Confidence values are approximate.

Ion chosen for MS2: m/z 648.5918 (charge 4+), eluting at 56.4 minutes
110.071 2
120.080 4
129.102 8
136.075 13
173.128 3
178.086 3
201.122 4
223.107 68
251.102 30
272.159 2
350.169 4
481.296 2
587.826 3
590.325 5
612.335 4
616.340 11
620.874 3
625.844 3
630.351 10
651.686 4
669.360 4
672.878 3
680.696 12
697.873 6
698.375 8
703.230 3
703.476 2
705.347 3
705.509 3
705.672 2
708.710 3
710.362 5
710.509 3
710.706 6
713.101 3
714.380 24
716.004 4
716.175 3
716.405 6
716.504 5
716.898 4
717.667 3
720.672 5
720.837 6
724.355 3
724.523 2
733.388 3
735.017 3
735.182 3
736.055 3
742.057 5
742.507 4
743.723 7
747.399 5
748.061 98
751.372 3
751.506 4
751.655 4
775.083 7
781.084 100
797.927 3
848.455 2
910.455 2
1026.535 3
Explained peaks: 136.08 (imm(Y)), 201.12 (y2-H2O), 223.11 (a2), 251.10 (b2), 272.16 (int(SAL)), 350.17 (b3), 587.83 (y11 2+), 616.34 (y12 2+), 651.69 (y18 3+), 672.88 (y13 2+), 680.70 (y19 3+), 714.38 (y20 3+), 747.40 (y7), 748.06 (y21 3+), 781.08 (y22 3+), 797.93 (y15 2+), 848.46 (y16 2+)
Matches:
  SYVTTSTRTYSLGSALRPSTSRSL: secure
Mass error: +1.2 ppm
Bonds covered: 11 of 23
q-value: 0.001
Taxon: Homo sapiens
Neutral mass: 2590.338 Da

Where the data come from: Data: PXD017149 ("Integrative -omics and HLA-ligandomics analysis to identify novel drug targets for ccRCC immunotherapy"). Source species: Homo sapiens. The sample: material: tumor tissue; clinical group: clear cell renal cell carcinoma; extract: HLA class II peptides (Tü39 and L243 immunoprecipitation). Measurement was carried out with no protease digestion. Recorded with HCD fragmentation (instrument: LTQ Orbitrap).